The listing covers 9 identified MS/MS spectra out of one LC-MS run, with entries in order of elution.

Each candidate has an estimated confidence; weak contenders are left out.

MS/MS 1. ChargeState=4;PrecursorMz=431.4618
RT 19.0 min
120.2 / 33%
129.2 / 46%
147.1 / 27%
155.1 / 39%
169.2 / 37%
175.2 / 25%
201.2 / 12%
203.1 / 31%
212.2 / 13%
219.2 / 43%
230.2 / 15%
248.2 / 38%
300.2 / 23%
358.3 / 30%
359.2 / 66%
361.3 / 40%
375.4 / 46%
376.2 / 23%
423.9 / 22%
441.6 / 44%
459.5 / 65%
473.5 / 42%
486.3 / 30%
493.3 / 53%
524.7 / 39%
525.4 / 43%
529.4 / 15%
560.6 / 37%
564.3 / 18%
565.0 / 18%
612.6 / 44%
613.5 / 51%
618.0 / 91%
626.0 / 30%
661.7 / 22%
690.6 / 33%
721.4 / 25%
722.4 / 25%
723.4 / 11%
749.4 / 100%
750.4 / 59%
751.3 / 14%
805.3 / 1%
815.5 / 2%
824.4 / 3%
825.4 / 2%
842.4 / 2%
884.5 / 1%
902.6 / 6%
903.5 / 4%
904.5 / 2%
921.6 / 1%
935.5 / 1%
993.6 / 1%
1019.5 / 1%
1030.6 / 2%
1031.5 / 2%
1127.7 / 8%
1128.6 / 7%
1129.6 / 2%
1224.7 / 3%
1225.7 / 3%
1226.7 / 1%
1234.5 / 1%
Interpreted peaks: 147.1 = y1; 248.2 = y2; 749.4 = b5; 375.4 = b5^2; 423.9 = b6^2; 473.5 = b7^2; 524.7 = b8^2; 560.6 = b9^2; 1234.5 = b10; 618.0 = b10^2; 230.2 = y2-H2O; 358.3 = y3-H2O; 721.4 = a5; 129.2 = a1 or y1-H2O; 750.4 = b5+i
Top candidate: RYEYHPVCADLQTK
Reliability: near certain
Calculated monoisotopic mass: 1721.8195 Da
Stretches of unproven order: R1-H5, L11-Q12

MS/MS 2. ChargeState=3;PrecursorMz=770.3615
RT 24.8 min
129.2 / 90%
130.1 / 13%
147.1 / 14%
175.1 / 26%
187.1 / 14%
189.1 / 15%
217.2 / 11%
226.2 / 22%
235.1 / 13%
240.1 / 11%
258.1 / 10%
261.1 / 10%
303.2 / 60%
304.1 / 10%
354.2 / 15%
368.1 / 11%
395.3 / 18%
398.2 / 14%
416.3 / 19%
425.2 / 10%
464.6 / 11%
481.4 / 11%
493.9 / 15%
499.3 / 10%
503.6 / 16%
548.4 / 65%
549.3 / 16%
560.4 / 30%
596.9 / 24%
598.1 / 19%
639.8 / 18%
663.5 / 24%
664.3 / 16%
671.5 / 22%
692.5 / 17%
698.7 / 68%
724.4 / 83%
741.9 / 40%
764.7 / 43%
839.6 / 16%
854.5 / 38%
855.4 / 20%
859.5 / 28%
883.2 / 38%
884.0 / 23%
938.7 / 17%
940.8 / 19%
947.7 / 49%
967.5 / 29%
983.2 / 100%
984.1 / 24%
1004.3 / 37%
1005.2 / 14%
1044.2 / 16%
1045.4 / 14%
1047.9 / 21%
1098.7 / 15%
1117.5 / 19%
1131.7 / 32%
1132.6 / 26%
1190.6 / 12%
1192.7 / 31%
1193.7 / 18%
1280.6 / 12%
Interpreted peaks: 175.1 = y1; 303.2 = y2; 967.5 = y7; 548.4 = y8^2; 1192.7 = y9; 596.9 = y9^2; 883.2 = y14^2; 947.7 = y15^2; 983.2 = y16^2; 698.7 = y17^3; 217.2 = b2; 416.3 = b4; 1117.5 = b10; 1004.3 = b17^2; 189.1 = a2; 398.2 = b4-H2O or y9^3; 854.5 = y6 or y13^2; 764.7 = p-H2O^3; 1193.7 = y9+i
Top candidate: SEKAEGEEEQPKLYSWDQR
Reliability: near certain
Calculated monoisotopic mass: 2308.0608 Da
Stretches of unproven order: S1-E2, G6-Q10, L13-D17

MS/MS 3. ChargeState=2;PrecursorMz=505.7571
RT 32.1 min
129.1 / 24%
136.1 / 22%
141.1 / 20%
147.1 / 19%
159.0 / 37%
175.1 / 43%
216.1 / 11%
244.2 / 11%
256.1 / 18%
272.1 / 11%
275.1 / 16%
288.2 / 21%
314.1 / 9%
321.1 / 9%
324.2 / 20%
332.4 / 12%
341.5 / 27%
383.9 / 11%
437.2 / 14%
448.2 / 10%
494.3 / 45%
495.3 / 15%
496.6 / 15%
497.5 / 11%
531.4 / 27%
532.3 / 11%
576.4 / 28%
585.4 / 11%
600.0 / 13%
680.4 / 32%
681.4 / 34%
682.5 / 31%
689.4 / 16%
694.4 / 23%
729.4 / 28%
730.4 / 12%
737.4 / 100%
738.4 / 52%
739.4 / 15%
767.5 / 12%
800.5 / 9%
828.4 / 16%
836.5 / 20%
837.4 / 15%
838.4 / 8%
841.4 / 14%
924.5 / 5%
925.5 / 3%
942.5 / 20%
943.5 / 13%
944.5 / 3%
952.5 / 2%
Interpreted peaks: 437.2 = y3; 494.3 = y4; 680.4 = y5; 737.4 = y6; 836.5 = y7; 321.1 = y2-NH3; 256.1 = b3-H2O; 147.1 = a2; 175.1 = y1 or b2; 136.1 = imm(Y); 159.0 = imm(W); 495.3 = y4+i; 738.4 = y6+i
Top candidate: SSVGWGVYR
Reliability: near certain
Calculated monoisotopic mass: 1009.4981 Da
Stretches of unproven order: V7-R9

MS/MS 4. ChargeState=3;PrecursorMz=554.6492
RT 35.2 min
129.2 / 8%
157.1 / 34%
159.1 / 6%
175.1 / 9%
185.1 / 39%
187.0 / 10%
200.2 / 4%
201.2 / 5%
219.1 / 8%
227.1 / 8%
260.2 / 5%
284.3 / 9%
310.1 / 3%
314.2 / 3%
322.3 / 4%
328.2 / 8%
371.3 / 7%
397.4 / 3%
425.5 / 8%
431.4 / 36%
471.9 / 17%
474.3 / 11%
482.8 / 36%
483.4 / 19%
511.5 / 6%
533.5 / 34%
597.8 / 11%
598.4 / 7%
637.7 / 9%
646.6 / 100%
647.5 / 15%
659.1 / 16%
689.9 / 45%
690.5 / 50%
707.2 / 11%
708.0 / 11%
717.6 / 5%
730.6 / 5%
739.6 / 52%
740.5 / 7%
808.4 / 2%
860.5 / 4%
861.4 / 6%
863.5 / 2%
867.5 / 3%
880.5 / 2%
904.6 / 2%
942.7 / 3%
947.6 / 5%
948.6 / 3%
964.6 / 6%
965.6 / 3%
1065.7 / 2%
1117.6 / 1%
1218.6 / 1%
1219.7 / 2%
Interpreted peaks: 175.1 = y1; 867.5 = y8; 964.6 = y9; 482.8 = y9^2; 322.3 = y9^3; 1065.7 = y10; 533.5 = y10^2; 597.8 = y11^2; 646.6 = y12^2; 431.4 = y12^3; 689.9 = y13^2; 739.6 = y14^2; 185.1 = b2; 284.3 = b3; 371.3 = b4; 1218.6 = b13; 314.2 = y2-NH3; 947.6 = y9-NH3; 637.7 = y12-H2O^2; 730.6 = y14-H2O^2; 157.1 = a2 or y1-H2O; 948.6 = y9-NH3+i; 965.6 = y9+i
Top candidate: ALVSPETPPTPGALRR
Reliability: near certain
Calculated monoisotopic mass: 1660.9261 Da
Stretches of unproven order: A1-L2, P9-A13, L14-R15

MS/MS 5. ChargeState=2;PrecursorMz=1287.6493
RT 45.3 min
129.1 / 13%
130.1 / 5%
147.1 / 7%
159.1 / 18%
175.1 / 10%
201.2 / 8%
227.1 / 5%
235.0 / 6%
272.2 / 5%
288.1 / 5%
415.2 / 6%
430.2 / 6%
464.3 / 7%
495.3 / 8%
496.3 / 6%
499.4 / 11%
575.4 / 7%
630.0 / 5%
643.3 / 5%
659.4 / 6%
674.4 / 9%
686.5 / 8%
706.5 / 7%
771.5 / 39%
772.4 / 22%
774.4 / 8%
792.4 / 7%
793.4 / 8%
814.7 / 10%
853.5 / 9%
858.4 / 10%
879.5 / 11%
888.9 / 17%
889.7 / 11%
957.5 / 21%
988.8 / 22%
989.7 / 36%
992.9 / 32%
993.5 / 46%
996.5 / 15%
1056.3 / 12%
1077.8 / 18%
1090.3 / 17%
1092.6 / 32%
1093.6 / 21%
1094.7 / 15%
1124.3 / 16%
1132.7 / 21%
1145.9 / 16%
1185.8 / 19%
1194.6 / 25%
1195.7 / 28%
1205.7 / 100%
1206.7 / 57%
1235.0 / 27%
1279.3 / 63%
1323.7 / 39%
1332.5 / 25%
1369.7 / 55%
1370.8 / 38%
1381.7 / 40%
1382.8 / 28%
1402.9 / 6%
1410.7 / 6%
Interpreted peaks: 147.1 = y1; 464.3 = y4; 674.4 = y6; 771.5 = y7; 858.4 = y8; 1185.8 = y11; 1369.7 = y13; 495.3 = b4; 792.4 = b7; 1205.7 = b11; 1056.3 = b20^2; 129.1 = y1-H2O; 575.4 = b5-NH3; 774.4 = b7-H2O; 772.4 = y7+i; 1206.7 = b11+i; 1370.8 = y13+i
Top candidate: HSRNPSLLGQDPSPETSPPICTLK
Reliability: very likely
Calculated monoisotopic mass: 2573.2908 Da
Stretches of unproven order: H1-N4, P5-L7, L8-D11, P12-S13, P14-T16, P19-I20, C21-L23

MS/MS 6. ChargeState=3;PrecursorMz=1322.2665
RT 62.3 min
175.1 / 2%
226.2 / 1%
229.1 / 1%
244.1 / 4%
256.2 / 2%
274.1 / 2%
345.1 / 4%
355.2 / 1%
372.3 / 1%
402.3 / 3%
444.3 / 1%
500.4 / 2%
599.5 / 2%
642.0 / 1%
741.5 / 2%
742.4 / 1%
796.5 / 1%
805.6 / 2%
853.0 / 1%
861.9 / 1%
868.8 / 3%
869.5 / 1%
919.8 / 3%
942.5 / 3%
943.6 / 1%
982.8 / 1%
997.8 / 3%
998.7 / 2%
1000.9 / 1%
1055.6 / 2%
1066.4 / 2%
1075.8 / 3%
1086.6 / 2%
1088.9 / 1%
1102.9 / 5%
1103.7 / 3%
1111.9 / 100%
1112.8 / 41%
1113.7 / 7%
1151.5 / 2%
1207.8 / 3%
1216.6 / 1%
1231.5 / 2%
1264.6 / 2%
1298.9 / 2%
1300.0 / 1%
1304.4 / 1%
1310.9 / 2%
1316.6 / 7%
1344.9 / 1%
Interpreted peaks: 244.1 = y2; 599.5 = y5; 868.8 = y15^2; 1102.9 = y29^3; 1207.8 = y32^3; 274.1 = b3; 345.1 = b4; 741.5 = b15^2; 1316.6 = p-H2O^3
Top candidate: SSVAVTNGGVEHDLDQIDYIDSCTTEEEENDVKQPK
Reliability: very likely
Calculated monoisotopic mass: 3963.7804 Da
Stretches of unproven order: S1-V3, V5-N7, G8-D15, Q16-D21, S22-D31, V32-Q34, P35-K36

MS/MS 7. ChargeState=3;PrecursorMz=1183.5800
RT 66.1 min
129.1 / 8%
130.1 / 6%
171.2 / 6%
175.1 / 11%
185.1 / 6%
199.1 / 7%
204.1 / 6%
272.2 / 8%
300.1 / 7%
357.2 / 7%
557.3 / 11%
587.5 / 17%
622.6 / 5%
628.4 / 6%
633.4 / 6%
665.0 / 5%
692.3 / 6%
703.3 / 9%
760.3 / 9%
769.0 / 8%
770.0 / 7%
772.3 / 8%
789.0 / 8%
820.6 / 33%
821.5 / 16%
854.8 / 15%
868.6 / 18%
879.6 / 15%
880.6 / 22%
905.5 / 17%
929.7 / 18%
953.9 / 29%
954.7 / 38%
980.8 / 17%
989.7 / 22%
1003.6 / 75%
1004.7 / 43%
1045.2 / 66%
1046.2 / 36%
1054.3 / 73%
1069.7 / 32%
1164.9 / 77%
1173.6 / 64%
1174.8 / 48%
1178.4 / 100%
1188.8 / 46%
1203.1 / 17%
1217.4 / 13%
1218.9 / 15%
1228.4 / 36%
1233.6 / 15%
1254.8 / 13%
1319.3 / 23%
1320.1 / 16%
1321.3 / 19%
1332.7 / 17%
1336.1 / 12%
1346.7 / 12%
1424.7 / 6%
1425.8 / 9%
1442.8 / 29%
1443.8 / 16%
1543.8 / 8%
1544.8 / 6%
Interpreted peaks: 175.1 = y1; 703.3 = y6; 1173.6 = y10; 587.5 = y10^2; 1442.8 = y13; 1543.8 = y14; 772.3 = y14^2; 185.1 = b2; 300.1 = b3; 357.2 = b4; 868.6 = b17^2; 953.9 = b19^2; 1003.6 = b20^2; 1054.3 = b21^2; 1188.8 = b24^2; 557.3 = y5-H2O; 1045.2 = b21-H2O^2; 1228.4 = b25-H2O^2; 1174.8 = y10+i; 1443.8 = y13+i; 1544.8 = y14+i
Top candidate: [Acetyl]-AADGVDERSPLLSASHSGNVTPTAPPYLQESSPR
Reliability: very likely
Calculated monoisotopic mass: 3547.7179 Da
Stretches of unproven order: A1-A2, V5-S17, G18-N19, P22-A24, P25-L28, Q29-P33

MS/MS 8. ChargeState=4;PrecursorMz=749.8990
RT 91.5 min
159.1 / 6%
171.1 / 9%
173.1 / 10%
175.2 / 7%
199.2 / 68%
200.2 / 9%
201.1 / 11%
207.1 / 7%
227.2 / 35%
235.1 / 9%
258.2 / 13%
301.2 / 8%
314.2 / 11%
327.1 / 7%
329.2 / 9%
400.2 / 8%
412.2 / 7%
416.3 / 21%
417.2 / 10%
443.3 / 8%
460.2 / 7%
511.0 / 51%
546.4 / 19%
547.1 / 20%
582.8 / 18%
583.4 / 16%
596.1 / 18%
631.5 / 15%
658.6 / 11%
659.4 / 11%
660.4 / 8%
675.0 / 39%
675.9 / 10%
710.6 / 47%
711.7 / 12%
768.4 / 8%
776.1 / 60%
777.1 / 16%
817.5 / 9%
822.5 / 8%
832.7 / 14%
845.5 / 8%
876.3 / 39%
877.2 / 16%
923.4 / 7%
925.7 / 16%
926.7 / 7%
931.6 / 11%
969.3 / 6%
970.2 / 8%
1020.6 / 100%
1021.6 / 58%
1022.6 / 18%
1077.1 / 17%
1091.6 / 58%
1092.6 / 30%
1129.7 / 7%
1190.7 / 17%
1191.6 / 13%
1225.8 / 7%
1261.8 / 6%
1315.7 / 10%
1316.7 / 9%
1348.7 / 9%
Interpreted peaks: 416.3 = y3; 822.5 = y7; 923.4 = y8; 1020.6 = y9; 511.0 = y9^2; 1091.6 = y10; 546.4 = y10^2; 1190.7 = y11; 596.1 = y11^2; 1261.8 = y12; 631.5 = y12^2; 1348.7 = y13; 675.0 = y13^2; 710.6 = y14^2; 776.1 = y15^2; 832.7 = y16^2; 876.3 = y17^2; 925.7 = y18^2; 969.3 = y19^2; 227.2 = b2; 314.2 = b3; 845.5 = b8; 443.3 = b4-H2O; 1129.7 = b11-H2O; 1315.7 = b13-H2O; 199.2 = a2; 931.6 = a9; 817.5 = y24^3 or a8; 1021.6 = y9+i; 1092.6 = y10+i; 1191.6 = y11+i
Top candidate: LISFSPTVNTSVSIMASAVAPTYAGDLRK
Reliability: near certain
Calculated monoisotopic mass: 2995.5689 Da
Stretches of unproven order: F4-V8, N9-T10, Y23-D26, L27-K29

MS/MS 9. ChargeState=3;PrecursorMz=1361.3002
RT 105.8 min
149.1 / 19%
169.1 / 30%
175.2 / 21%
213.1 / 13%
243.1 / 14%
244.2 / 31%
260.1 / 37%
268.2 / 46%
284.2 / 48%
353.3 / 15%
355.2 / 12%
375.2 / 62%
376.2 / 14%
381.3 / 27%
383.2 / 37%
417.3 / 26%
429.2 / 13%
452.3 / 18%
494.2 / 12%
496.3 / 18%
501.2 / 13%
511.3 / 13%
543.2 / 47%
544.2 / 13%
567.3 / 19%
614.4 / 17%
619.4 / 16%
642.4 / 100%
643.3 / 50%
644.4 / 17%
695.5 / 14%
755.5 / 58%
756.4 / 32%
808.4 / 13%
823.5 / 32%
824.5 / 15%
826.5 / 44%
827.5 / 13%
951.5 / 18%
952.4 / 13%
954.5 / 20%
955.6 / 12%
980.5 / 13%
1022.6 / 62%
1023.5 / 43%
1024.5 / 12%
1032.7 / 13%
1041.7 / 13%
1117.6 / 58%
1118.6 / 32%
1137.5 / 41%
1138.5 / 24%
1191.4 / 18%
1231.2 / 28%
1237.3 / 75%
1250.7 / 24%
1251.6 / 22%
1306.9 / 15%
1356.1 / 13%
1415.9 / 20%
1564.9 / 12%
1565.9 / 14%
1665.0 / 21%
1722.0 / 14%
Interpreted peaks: 175.2 = y1; 417.3 = y3; 619.4 = y5; 823.5 = y7; 951.5 = y8; 1022.6 = y9; 1137.5 = y10; 1250.7 = y11; 1665.0 = y15; 1306.9 = y24^2; 1564.9 = y29^2; 260.1 = b2; 375.2 = b3; 543.2 = b5; 642.4 = b6; 755.5 = b7; 826.5 = b8; 954.5 = b9; 243.1 = b2-NH3; 808.4 = b8-H2O; 614.4 = a6; 376.2 = b3+i; 544.2 = b5+i; 643.3 = b6+i; 756.4 = b7+i; 824.5 = y7+i; 827.5 = b8+i; 952.4 = y8+i; 955.6 = b9+i; 1023.5 = y9+i; 1138.5 = y10+i; 1251.6 = y11+i
Top candidate: MQDPAVLAQGQDSECEGLFHSSSISTLLDAQGFSDLER
Reliability: very likely
Calculated monoisotopic mass: 4080.8681 Da
Stretches of unproven order: M1-Q2, P4-A5, G10-E14, C15-S23, I24-L27, G32-F33, S34-D35, L36-E37

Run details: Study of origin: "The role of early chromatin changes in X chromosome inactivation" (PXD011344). Species sampled: Mus musculus. Experimental condition: strain: TX1072 female embryonic stem cell line or derived clone; material: embryonic stem cell nuclear extract; extract: anti-FLAG immunoprecipitation, on-bead digest. Enzyme used for proteolysis: trypsin. The measurements used Orbitrap Fusion as the mass spectrometer and HCD for fragmentation. Low-resolution MS/MS; allow 0.5 m/z on fragment masses.